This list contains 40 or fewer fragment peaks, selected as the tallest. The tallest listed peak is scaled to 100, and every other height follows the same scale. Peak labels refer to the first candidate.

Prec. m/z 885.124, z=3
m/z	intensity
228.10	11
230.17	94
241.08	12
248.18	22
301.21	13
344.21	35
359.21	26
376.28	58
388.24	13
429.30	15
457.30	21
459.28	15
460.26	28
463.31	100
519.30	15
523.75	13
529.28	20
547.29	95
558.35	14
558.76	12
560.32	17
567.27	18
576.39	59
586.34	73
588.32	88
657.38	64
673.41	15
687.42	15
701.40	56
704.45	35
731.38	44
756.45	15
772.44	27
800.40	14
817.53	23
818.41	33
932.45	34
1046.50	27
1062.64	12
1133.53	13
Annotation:
376.28,y1
463.31,y2
576.39,y3
704.45,y4
817.53,y5
1062.64,y8
359.21,b1
460.26,b2
547.29,b3
731.38,b5
818.41,b6
932.45,b7
1046.50,b8
1133.53,b9
687.42,y4-NH3
344.21,y4-NH3++
529.28,b3-H2O
800.40,b6-H2O
519.30,a3
230.17,intact tag
Leading candidate: [TMT6plex]-ETSPSSNNSSEELSSALQLSK[TMT6plex]
Est. probability: 99%
Next best: none found
Chemical formula: C104[13C]8H187N27[15N]2O44; Monoisotopic mass: 2652.3496 Da; Cleavages seen: 14 of 20; Protein: N-terminal EF-hand calcium-binding protein 1 (Necab1, Q9ESB5); Organism: Rattus norvegicus; Precursor neutral mass: 2652.350 Da; Stretches of unproven order: P4-S5, S10-L13, S14-A16

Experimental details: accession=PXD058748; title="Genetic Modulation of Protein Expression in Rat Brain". Derived from Rattus norvegicus. Sample details: material: whole brain. Proteins were subjected to digestion with trypsin. Instrument: Orbitrap Fusion; fragmentation: HCD.